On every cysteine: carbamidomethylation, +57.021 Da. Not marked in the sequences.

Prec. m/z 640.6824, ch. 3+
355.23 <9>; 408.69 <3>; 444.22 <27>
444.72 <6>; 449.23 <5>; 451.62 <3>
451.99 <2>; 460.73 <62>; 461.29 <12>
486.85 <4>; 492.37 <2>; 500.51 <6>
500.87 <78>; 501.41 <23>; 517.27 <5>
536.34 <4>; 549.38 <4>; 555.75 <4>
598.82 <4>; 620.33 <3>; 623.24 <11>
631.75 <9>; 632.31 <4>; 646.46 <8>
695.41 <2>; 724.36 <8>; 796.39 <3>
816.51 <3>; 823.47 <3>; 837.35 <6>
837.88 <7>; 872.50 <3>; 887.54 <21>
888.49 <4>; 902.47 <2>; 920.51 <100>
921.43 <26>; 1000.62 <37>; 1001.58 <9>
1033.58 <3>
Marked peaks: 449.23 [y5] | 536.34 [y6 +S] | 623.24 [y7 +S] | 724.36 [y8 +T] | 823.47 [y9 +V] | 920.51 [y10 +P] | 460.73 [y10++] | 1033.58 [y11 +I] | 517.27 [y11++] | 355.23 [b3 +KPE] | 620.33 [b6 +PPA] | 816.51 [b8 +PV] | 444.22 [b9++ +A] | 1000.62 [b10 +I] | 500.87 [b10++] | 598.82 [b12++ +PV] | 902.47 [y10-H2O] | 887.54 [b9 or b19++] | 921.43 [y10 13C] | 1001.58 [b10 13C]
First choice: KPEPPAPVAIPVTSSGTGSK
ID confidence: 99%
Not ruled out: none
PTMs: none
Monoisotopic mass: 1919.0364 Da
Mass error: -5.7 ppm
Intensity explained: 78%
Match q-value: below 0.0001
From protein: Uncharacterized protein (AB1Y20_003069, A0AB34JB55)
Residues: 164-183
Protein's organism: Prymnesium parvum
Precursor neutral mass: 1919.025 Da

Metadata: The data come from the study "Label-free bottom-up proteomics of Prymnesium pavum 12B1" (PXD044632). The analysed material came from Prymnesium parvum. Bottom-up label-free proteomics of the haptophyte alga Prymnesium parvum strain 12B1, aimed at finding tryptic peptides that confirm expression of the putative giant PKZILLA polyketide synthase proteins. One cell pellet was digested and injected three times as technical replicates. Protease: trypsin. The instrument was Orbitrap Fusion, and the fragmentation method was CID. Fragment tolerance: 0.5 m/z.